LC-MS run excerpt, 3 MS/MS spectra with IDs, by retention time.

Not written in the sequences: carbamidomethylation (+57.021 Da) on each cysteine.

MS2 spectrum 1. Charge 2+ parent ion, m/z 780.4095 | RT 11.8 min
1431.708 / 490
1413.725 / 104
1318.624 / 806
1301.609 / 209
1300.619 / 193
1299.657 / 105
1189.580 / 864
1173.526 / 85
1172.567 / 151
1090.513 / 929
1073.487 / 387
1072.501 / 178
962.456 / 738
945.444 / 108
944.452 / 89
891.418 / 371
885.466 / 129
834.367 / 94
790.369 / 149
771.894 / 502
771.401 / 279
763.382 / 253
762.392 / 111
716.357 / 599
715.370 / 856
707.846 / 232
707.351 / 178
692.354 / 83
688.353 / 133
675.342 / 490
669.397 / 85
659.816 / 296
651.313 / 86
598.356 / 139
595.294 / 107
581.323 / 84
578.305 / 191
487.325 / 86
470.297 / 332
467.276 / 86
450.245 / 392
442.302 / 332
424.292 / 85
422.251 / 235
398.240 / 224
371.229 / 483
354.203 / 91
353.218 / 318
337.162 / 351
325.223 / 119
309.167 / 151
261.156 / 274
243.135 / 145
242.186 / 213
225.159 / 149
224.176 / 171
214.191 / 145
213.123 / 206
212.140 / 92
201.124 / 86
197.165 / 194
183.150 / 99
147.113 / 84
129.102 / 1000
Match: KLEVQATDREENK (confidence 90%)
Mods: none
Error: +6.0 ppm
Order taken from the database: R9-E11
What each peak is: 129.102 -> y1-H2O+, 147.113 -> y1+, 214.191 -> a2+, 224.176 -> b2-H2O+, 225.159 -> b2-NH3+, 242.186 -> b2+, 243.135 -> internal LE, 261.156 -> y2+, 353.218 -> b3-H2O+, 354.203 -> b3-NH3+, 371.229 -> b3+, 442.302 -> a4+, 470.297 -> b4+, 595.294 -> y10++, 598.356 -> b5+, 659.816 -> y11++, 669.397 -> b6+, 675.342 -> y5+, 707.351 -> b12++, 707.846 -> y12-NH3++, 716.357 -> y12++, 771.401 -> prec-H2O++, 771.894 -> prec-NH3++, 790.369 -> y6+, 885.466 -> b8+, 891.418 -> y7+, 962.456 -> y8+, 1072.501 -> y9-H2O+, 1073.487 -> y9-NH3+, 1090.513 -> y9+, 1189.580 -> y10+, 1299.657 -> b11+, 1300.619 -> y11-H2O+, 1318.624 -> y11+, 1431.708 -> y12+

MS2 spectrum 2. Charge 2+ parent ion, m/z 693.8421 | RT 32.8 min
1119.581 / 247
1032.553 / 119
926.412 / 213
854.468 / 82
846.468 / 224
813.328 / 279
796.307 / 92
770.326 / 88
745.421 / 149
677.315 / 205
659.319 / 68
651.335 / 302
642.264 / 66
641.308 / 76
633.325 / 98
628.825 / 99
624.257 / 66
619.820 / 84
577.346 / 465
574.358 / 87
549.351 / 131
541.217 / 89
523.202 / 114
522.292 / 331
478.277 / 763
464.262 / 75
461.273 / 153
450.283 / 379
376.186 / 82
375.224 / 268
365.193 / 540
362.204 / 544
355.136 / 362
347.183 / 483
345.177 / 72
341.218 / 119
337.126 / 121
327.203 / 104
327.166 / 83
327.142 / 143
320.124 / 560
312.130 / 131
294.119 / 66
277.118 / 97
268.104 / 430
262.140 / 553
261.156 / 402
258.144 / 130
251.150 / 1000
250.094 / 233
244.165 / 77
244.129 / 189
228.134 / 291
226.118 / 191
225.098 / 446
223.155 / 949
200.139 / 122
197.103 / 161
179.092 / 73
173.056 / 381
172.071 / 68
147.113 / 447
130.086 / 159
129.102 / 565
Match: (+43.01)-SHSWTGNLVTNK (confidence 99%)
Mods: carbamylation on the N-terminus
Error: +0.6 ppm
Order taken from the database: G6-N7
What each peak is: 129.102 -> y1-H2O+, 130.086 -> y1-NH3+, 147.113 -> y1+, 244.129 -> y2-NH3+, 250.094 -> b2-H2O+, 261.156 -> y2+, 268.104 -> b2+, 327.142 -> a3+, 327.203 -> internal NLV, 337.126 -> b3-H2O+, 345.177 -> y3-NH3+, 355.136 -> b3+, 362.204 -> y3+, 461.273 -> y4+, 523.202 -> b4-H2O+, 541.217 -> b4+, 574.358 -> y5+, 619.820 -> y11-H2O++, 624.257 -> b5-H2O+, 628.825 -> y11++, 642.264 -> b5+, 745.421 -> y7+, 796.307 -> b7-NH3+, 813.328 -> b7+, 846.468 -> y8+, 926.412 -> b8+, 1032.553 -> y9+, 1119.581 -> y10+

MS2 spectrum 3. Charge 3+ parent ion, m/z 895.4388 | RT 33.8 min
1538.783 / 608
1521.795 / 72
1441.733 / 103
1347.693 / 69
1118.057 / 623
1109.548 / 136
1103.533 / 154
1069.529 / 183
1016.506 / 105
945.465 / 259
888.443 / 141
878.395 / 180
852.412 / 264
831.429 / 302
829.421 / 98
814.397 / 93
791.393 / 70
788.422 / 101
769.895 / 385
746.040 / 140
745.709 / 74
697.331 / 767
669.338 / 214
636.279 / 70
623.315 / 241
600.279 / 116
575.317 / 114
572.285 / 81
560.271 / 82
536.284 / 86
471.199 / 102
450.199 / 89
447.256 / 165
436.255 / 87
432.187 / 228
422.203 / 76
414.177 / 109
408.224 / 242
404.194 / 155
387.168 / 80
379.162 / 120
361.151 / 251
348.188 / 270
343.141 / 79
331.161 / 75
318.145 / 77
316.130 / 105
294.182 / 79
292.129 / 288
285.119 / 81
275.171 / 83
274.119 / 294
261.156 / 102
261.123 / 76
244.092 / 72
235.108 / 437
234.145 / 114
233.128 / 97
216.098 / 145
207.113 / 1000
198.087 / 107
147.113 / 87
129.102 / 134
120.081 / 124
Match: SFGSAPPTTYHPPLQSAGPSEQVNSK (confidence 99%)
Mods: none
Error: +2.5 ppm
Order taken from the database: S1-F2, P7-H11, P13-Q15, S20-E21
What each peak is: 120.081 -> immonium F, 129.102 -> y1-H2O+, 147.113 -> y1+, 198.087 -> internal QS-H2O, 207.113 -> a2+, 216.098 -> internal QS, 234.145 -> y2+, 235.108 -> b2+, 274.119 -> b3-H2O+, 292.129 -> b3+, 331.161 -> y3-NH3+, 348.188 -> y3+, 361.151 -> b4-H2O+, 379.162 -> b4+, 422.203 -> a5+, 432.187 -> b5-H2O+, 436.255 -> internal PPLQ, 447.256 -> y4+, 450.199 -> b5+, 560.271 -> internal PPTTY, 575.317 -> y5+, 600.279 -> internal PTTYH, 697.331 -> internal PPTTYH, 769.895 -> y15++, 791.393 -> y7+, 829.421 -> y16-H2O++, 888.443 -> y8+, 945.465 -> y9+, 1016.506 -> y10+, 1069.529 -> y20++, 1103.533 -> y11+, 1109.548 -> y21-NH3++, 1118.057 -> y21++, 1441.733 -> y14+, 1538.783 -> y15+

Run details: In terms of species, the sample is from Homo sapiens. Sample details: clinical group: histologically normal; time: adult; material: monocytes; extract: basic reversed-phase peptide fractionation; method: basic reversed-phase fractionation, LTQ Orbitrap Elite; fraction: 11. Fragmentation | HCD.